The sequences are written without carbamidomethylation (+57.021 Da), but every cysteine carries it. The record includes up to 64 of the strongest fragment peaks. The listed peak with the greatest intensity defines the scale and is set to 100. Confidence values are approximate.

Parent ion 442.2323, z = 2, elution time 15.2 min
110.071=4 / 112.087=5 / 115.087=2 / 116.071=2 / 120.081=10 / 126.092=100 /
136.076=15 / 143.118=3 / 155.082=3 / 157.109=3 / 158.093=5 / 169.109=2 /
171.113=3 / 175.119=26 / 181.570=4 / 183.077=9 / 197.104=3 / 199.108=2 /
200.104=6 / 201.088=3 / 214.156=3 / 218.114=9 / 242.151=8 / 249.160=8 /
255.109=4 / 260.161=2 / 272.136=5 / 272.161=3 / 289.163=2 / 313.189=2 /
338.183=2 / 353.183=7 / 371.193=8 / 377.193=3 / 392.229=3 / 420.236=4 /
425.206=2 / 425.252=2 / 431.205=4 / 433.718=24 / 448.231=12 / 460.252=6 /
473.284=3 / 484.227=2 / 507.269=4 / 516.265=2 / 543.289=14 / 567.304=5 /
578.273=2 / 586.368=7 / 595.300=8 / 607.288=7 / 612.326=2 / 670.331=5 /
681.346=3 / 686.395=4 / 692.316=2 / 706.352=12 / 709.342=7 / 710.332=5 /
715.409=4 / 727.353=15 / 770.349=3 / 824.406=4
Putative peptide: RGYAFNR
Estimated confidence: 0.99
Could also be: none
Modifications: none; Formula: C39H58N14O10; Calculated monoisotopic mass: 882.4460 Da; Mass error: +4.5 ppm; Share of listed intensity explained: 39%; Bond coverage: 6 of 6; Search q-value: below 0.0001; Protein match: Actin-related protein 2 (ARP2, P32381)
Matched peaks:
- y1, 175.119
- prec-NH3^2, 433.718
- y6, 727.353
- imm Y, 136.076
- b4, 448.231
- imm F, 120.081
- b5, 595.300
- b6, 709.342
- a5, 567.304
- y1-NH3, 158.093
- y5, 670.331
- imm R-NH3, 112.087
- y2-NH3, 272.136
- y6-NH3, 710.332
- b4-NH3, 431.205
- y4, 507.269
- a4, 420.236
- a6, 681.346
- y1-H2O, 157.109
- b2-NH3, 197.104
- b3, 377.193
- b5-NH3, 578.273
- b6-NH3, 692.316
- y2, 289.163

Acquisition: The material is from Saccharomyces cerevisiae. Conditions of this sample: material: cells; medium: medium lacking leucine and uracil. Digestion of the proteins employed trypsin. The mass spectrometer used was Orbitrap Eclipse, with HCD as the fragmentation method.